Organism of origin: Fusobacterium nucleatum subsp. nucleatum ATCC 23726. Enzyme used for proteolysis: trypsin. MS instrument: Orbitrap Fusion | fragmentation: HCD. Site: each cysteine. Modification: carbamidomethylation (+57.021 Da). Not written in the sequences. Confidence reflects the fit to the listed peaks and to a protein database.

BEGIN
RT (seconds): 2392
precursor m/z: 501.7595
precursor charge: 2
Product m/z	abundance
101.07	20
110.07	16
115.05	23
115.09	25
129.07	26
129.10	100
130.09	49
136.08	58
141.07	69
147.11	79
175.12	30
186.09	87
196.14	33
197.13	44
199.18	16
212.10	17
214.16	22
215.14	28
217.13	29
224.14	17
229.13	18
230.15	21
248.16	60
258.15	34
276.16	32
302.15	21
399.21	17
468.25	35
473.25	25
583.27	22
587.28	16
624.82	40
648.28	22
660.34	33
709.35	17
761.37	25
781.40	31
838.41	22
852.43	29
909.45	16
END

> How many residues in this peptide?
8 amino acid residues.

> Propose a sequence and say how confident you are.
- QLLEQDEK (near certain, 99%)

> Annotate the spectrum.
ion	m/z
a1+	101.07
y1-H2O+	129.10
y1-NH3+	130.09
y1+	147.11
a2+	214.16
b2-H2O+	224.14
y2-H2O+	258.15
y2+	276.16
y5+	648.28
b6-H2O+	709.35
y6+	761.37

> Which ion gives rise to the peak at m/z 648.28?
The peak at m/z 648.28 is assigned to y5+, which represents the last 5 residues (EQDEK), charge 1+.

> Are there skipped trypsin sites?
It has none.

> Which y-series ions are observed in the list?
y1, y2, y5 and y6.

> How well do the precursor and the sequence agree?
The calculated m/z equals 501.7587; accordingly, the error equals +1.5 ppm.